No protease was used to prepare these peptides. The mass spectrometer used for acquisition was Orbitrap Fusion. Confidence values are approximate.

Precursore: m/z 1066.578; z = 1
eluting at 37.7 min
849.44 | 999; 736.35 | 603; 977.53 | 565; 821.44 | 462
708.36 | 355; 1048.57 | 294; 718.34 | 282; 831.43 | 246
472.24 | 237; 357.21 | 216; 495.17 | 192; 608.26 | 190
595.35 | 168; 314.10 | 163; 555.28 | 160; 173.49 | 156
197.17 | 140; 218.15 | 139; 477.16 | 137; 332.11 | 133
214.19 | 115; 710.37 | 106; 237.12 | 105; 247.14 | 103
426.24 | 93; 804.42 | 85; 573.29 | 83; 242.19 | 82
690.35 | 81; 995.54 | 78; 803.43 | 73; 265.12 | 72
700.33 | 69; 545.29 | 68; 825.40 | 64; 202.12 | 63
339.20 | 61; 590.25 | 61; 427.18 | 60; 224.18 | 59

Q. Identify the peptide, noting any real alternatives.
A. KLDDTYIKA
Match confidence: confident
Runners-up: none found

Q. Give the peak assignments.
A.
ion	m/z
a2	214.19
y2	218.15
internal TY-CO	237.12
b2	242.19
internal TY	265.12
internal DDT-H2O	314.10
internal DDT	332.11
b3	357.21
b4	472.24
internal DDTY	495.17
a5	545.29
b5-H2O	555.28
b5	573.29
y5	595.35
a6	708.36
y6	710.37
b6-H2O	718.34
b6	736.35
a7	821.44
y7	825.40
b7-H2O	831.43
b7	849.44
b8	977.53
precursor-H2O	1048.57

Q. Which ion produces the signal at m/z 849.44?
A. The annotation at m/z 849.44 is b7, which stands for the first 7 residues (KLDDTYI), charge 1+.

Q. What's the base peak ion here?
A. That's b7 at m/z 849.44, in other words the first 7 residues (KLDDTYI), charge 1+.